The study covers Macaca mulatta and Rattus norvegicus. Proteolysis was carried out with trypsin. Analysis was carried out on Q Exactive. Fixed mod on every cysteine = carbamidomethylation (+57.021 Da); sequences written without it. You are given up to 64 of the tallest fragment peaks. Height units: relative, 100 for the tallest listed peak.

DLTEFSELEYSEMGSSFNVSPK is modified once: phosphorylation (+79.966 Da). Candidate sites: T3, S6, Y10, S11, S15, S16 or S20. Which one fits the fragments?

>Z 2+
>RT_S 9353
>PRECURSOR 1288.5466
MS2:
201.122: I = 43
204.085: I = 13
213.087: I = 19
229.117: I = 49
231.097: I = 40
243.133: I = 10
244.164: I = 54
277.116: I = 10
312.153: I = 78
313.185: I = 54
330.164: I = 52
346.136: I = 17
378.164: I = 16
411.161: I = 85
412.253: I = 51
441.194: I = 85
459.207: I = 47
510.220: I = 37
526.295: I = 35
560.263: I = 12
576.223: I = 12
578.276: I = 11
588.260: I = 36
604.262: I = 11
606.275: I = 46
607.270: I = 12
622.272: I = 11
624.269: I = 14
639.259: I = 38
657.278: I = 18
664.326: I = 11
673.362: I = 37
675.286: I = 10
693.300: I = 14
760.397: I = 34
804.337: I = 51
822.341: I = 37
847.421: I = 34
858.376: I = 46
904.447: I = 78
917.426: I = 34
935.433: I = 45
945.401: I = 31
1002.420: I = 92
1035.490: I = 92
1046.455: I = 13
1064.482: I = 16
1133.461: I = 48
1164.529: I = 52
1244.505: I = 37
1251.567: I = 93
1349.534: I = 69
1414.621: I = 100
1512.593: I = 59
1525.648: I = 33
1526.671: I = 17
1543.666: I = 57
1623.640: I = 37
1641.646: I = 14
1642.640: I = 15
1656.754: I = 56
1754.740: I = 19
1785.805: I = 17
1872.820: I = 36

S20 is the site: DLTEFSELEYSEMGSSFNVS[Phospho]PK. Fits S20, not S16: y3 at 411.161, y4 at 510.220 and y5 at 624.269. When tested against y3 at 411.161, y4 at 510.220 and y7 at 858.376, the placement at S20 holds and the placement at S15 does not. There is a fit between y3 at 411.161, y9 at 1002.420 and y10 at 1133.461 and S20, and none between y3 at 411.161, y9 at 1002.420 and y10 at 1133.461 and S11.

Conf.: 99%
Ions assigned: 201.122 a2, 213.087 internal-TE-18, 229.117 b2, 231.097 internal-TE, 243.133 internal-EL, 244.164 y2, 277.116 internal-EF, 312.153 b3-18, 313.185 y3-98, 330.164 b3, 378.164 internal-TEF, 411.161 y3, 412.253 y4-98, 441.194 b4-18, 459.207 b4, 510.220 y4, 526.295 y5-98, 578.276 a5, 588.260 b5-18, 606.275 b5, 624.269 y5, 673.362 y6-98, 675.286 y12^2, 693.300 b6, 760.397 y7-98, 804.337 b7-18, 822.341 b7, 847.421 y8-98, 858.376 y7, 904.447 y9-98, 917.426 b8-18, 935.433 b8, 945.401 y8, 1002.420 y9, 1035.490 y10-98, 1046.455 b9-18, 1064.482 b9, 1133.461 y10, 1164.529 y11-98, 1244.505 y11-18, 1251.567 y12-98, 1349.534 y12, 1414.621 y13-98, 1512.593 y13, 1543.666 y14-98, 1623.640 y14-18, 1641.646 y14, 1642.640 y14 iso1, 1656.754 y15-98, 1754.740 y15, 1785.805 y16-98, 1872.820 y17-98